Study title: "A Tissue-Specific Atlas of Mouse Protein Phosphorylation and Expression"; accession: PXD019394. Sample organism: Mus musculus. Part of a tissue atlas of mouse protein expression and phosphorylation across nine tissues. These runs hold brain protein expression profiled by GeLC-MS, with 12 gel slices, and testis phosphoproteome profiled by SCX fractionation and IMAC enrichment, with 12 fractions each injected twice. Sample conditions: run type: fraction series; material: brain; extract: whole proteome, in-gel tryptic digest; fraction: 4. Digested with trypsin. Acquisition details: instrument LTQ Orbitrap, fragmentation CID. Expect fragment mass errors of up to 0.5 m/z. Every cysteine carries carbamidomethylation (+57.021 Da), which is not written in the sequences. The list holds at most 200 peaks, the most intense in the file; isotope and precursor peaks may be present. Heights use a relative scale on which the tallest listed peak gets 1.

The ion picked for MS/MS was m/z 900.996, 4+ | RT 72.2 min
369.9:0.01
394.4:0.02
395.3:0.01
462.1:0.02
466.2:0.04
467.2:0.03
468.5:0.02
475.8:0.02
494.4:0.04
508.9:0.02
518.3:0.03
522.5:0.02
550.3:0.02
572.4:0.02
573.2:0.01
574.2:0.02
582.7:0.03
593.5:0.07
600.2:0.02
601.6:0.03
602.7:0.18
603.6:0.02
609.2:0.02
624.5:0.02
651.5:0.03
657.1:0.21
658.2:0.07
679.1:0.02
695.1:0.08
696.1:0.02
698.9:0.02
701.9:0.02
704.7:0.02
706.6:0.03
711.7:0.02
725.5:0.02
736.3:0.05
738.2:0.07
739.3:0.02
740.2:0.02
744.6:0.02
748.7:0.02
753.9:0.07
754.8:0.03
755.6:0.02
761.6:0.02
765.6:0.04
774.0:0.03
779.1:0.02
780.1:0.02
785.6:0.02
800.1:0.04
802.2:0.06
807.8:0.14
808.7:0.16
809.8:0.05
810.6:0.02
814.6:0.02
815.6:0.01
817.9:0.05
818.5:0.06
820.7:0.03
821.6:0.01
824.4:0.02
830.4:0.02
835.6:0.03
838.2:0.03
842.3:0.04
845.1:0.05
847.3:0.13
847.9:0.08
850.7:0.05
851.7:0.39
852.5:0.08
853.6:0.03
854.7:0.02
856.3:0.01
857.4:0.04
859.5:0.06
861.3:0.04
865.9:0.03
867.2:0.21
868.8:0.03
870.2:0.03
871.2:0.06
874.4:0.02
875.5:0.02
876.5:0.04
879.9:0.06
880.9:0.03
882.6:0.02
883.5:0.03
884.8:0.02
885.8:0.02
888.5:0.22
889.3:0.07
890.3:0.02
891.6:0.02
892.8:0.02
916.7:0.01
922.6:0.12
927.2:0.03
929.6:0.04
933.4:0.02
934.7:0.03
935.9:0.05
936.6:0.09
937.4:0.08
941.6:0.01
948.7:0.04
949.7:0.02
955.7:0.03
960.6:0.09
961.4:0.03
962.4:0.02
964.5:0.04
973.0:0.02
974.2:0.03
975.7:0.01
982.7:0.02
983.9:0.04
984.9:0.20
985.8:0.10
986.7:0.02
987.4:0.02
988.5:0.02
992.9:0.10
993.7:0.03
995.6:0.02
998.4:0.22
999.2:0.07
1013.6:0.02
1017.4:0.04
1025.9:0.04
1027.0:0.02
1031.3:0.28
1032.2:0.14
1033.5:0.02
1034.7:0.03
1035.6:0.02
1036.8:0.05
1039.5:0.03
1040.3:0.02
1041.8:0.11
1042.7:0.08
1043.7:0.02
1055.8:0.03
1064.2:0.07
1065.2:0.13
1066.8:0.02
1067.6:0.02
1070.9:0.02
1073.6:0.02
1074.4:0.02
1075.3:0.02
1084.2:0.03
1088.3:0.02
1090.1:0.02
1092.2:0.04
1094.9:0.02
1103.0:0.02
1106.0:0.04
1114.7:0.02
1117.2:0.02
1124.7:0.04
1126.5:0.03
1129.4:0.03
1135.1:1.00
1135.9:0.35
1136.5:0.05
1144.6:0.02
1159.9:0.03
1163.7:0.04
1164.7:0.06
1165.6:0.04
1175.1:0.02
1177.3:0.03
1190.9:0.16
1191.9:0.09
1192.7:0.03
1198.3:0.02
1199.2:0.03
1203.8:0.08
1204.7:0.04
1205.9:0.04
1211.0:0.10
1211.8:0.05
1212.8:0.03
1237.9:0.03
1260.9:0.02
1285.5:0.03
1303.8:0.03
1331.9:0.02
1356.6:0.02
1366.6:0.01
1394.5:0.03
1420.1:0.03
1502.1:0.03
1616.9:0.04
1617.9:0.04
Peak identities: y7 (851.7) | y8 +P (948.7) | y11 +PAS (1203.8) | y11^2+ (602.7) | y19^2+ (984.9) | y19^3+ (657.1) | y20^2+ +N (1041.8) | y23^2+ +PLK (1211.0) | y23^3+ (807.8) | y25^3+ +LE (888.5) | y27^3+ +DT (960.6) | y29^3+ +VL (1031.3) | b22^2+ (1135.1) | b23-H2O^2+ (1190.9) | y8 M+1 (949.7) | y11 M+1 (1204.7)
Rank 1: QAPDVVLDTLEPLKNPPGPISSEPASPLHTIVIR
Confidence in the match: secure
PTMs: none
Bond coverage: 10 of 33
Organism: Mus musculus
Residues the ladder does not order: Q1-V5, V6-L7, D8-T9, L10-E11, P12-K14, P16-S22, P24-S26, L28-R34